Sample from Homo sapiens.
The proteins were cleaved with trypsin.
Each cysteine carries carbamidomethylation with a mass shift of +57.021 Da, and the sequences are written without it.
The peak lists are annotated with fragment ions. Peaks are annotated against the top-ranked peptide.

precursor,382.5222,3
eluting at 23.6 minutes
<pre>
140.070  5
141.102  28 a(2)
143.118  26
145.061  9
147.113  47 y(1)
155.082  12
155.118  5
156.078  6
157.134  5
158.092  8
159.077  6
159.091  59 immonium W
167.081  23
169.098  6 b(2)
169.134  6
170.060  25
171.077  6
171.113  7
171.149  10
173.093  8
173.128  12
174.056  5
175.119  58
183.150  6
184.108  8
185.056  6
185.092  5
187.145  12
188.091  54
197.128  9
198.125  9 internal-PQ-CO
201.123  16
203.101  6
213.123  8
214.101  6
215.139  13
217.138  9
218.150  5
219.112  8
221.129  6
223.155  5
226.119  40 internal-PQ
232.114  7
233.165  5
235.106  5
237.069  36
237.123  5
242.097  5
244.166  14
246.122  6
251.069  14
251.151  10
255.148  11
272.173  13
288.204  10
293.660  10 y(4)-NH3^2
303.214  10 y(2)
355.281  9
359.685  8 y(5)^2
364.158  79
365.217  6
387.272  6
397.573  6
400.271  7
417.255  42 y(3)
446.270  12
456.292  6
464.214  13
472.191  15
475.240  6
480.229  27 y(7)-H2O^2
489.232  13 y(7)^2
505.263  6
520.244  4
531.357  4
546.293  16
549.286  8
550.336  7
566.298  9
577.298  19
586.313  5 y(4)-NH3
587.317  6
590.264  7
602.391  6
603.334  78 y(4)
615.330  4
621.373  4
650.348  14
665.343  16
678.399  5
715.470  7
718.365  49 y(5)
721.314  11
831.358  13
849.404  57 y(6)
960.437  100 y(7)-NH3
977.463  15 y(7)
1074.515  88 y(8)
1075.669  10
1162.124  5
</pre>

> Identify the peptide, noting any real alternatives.
APQMDWNRK (very strong, 99%)

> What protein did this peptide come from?
Na(+)/H(+) exchange regulatory cofactor NHE-RF2 (NHERF2, Q15599), residues 322 to 330.

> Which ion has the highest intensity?
At m/z 960.437: y(7)-NH3, corresponding to the last 7 residues (QMDWNRK), charge 1+ after loss of ammonia.

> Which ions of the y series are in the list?
y1, y2, y3, y4, y5, y6, y7 and y8.

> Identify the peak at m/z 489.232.
You are looking at y(7)^2 at m/z 489.232, which corresponds to the last 7 residues (QMDWNRK), charge 2+.